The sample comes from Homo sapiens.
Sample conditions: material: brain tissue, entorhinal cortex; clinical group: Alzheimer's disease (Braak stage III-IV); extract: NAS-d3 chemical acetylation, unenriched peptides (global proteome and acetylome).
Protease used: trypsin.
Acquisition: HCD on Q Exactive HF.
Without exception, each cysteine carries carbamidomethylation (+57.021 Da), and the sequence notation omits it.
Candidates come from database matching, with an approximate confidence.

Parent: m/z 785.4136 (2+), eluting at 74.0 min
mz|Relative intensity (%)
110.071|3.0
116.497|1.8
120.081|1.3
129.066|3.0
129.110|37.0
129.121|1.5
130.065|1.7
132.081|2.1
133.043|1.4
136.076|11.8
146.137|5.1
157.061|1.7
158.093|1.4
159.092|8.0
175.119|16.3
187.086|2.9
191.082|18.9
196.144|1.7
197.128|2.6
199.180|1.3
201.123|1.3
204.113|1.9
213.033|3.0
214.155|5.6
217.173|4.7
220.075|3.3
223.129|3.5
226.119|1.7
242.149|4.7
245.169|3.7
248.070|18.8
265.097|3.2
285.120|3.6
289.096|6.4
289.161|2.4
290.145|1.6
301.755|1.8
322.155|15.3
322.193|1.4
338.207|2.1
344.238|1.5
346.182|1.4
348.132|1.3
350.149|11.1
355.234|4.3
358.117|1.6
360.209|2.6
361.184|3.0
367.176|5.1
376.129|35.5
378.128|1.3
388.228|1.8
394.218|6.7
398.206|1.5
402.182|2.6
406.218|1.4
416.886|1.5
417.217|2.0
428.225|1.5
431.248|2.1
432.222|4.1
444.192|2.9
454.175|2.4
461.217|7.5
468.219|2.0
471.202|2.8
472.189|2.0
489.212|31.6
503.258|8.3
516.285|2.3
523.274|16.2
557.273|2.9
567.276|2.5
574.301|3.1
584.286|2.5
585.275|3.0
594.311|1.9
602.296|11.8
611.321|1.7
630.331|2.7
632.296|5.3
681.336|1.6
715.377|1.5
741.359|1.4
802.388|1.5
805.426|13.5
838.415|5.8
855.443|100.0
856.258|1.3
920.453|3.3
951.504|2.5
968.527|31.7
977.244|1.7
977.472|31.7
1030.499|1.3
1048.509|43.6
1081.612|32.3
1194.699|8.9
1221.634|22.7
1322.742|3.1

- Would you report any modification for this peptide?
  None.

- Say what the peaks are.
  133.043 -> imm. C(cam); 158.093 -> y1-NH3+; 175.119 -> y1+; 214.155 -> int(QI-CO); 220.075 -> a2+; 226.119 -> int(PQ); 242.149 -> int(QI); 248.070 -> b2+; 289.096 -> int(CQ); 289.161 -> y2+; 348.132 -> a3+; 355.234 -> int(QII); 358.117 -> b3-H2O+; 376.129 -> b3+; 388.228 -> y3+; 402.182 -> int(CQI); 428.225 -> y7++; 461.217 -> a4+; 468.219 -> int(PQNQ); 471.202 -> b4-H2O+; 472.189 -> b4-NH3+; 489.212 -> b4+; 516.285 -> y4+; 574.301 -> a5+; 584.286 -> b5-H2O+; 585.275 -> b5-NH3+; 602.296 -> b5+; 630.331 -> y5+; 681.336 -> int(PQNQVN); 715.377 -> b6+; 741.359 -> y6-NH3+; 838.415 -> y7-NH3+; 855.443 -> y7+; 951.504 -> y8-NH3+; 968.527 -> y8+; 1081.612 -> y9+; 1194.699 -> y10+; 1322.742 -> y11+

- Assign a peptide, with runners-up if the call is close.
  SCQIIIPQNQVNR [0.99]

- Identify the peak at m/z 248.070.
  What appears at m/z 248.070 is b2+, namely the first 2 residues (SC), charge 1+.